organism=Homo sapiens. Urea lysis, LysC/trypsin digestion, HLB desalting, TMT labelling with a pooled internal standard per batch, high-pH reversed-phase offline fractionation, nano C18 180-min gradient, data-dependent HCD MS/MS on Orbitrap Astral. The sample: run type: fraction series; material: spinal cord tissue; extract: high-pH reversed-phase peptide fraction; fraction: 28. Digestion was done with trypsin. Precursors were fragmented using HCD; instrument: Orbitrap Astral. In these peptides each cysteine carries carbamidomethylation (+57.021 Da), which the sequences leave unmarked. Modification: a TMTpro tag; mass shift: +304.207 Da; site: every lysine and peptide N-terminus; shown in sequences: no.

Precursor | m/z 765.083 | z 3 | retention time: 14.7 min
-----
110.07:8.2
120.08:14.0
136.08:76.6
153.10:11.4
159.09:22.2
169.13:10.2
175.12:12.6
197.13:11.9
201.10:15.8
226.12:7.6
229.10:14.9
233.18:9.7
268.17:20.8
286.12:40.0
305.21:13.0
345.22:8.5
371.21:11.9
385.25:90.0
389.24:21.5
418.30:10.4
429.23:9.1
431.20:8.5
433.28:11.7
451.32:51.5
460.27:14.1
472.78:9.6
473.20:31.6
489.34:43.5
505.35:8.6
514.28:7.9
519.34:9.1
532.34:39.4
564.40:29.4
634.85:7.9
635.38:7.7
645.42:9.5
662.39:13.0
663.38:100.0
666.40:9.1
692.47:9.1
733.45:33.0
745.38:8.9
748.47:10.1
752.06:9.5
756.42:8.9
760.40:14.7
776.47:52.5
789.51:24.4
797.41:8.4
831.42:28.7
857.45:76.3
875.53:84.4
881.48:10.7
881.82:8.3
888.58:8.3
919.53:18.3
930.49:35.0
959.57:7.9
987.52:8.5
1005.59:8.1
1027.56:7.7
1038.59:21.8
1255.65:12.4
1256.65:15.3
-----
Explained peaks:
mz,ion
663.38,b4
385.25,y3
875.53,b6
136.08,Imm-Y
857.45,y7
776.47,b5
286.12,internal PMG
532.34,b3
473.20,internal PPYD
1038.59,b7
268.17,internal GLP
201.10,internal PM-CO
1256.65,y11 M+1
229.10,internal PM
760.40,y6
305.21,intact tag
175.12,y1
1255.65,y11
433.28,b2
748.47,a5
429.23,y7 2+
514.28,y9 2+
1027.56,y9
635.38,a4
Match: GAVMIVYPMGLPPYDPIR
P(correct): 99%
Calculated mass: 2292.2335 Da
Share of listed intensity explained: 57%
Cleavages seen: 11 of 17
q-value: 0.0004
Protein's organism: Homo sapiens
Neutral mass: 2292.227 Da
Looks chimeric with: ALPFWNEEIVPQIK [z=3] - y1 451.32, y2 564.40, b4 733.45, y4 789.51, y5 888.58, b5 919.53